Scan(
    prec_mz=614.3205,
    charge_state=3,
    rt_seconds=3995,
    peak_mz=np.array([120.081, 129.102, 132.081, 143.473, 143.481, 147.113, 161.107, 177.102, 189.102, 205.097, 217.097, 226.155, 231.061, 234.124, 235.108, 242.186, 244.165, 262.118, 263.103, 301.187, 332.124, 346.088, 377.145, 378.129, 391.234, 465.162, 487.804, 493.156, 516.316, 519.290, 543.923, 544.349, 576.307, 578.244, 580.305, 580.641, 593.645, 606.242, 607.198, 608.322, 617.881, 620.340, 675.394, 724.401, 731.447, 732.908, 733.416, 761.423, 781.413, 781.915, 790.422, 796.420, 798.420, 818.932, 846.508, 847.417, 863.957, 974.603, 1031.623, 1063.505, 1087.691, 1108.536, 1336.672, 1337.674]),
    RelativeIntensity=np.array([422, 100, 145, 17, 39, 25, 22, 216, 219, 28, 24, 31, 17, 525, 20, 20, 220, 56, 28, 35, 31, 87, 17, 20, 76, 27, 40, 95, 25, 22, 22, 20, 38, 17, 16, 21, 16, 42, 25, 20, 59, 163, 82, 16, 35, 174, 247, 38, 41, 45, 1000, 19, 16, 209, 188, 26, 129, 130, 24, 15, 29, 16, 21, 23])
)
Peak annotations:
* 147.113 = y1
* 244.165 = y2
* 391.234 = y3
* 519.290 = y4
* 620.340 = y5
* 846.508 = y7
* 974.603 = y8
* 487.804 = y8²⁺
* 1087.691 = y9
* 544.349 = y9²⁺
* 617.881 = y10²⁺
* 675.394 = y11²⁺
* 732.908 = y12²⁺
* 790.422 = y13²⁺
* 863.957 = y14²⁺
* 576.307 = y14³⁺
* 262.118 = b2
* 377.145 = b3
* 607.198 = b5
* 1108.536 = b9
* 129.102 = y1-H2O
* 226.155 = y2-H2O
* 724.401 = y12-NH3²⁺
* 781.413 = y13-H2O²⁺
* 781.915 = y13-NH3²⁺
* 234.124 = a2
* 608.322 = parent-H2O³⁺
* 231.061 = int(DD)
* 235.108 = int(FD-CO)
* 242.186 = int(IK)
* 263.103 = int(FD)
* 346.088 = int(DDD)
* 378.129 = int(FDD)
* 493.156 = int(FDDD)
* 120.081 = imm F
* 733.416 = y12²⁺ iso1
Candidates:
1. [+57.0215]-GFDDDFIKLLTQFPK | moderate
2. GFD[+57.0215]DDFIKLLTQFPK | very low

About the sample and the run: The sample was taken from Caenorhabditis elegans. Conditions of this sample: treatment: BS3 cross-linking; dose: 0.5 mM BS3; extract: in-gel trypsin digest of cross-linked bands. The sample was digested using trypsin. Spectra were acquired on Orbitrap Ascend.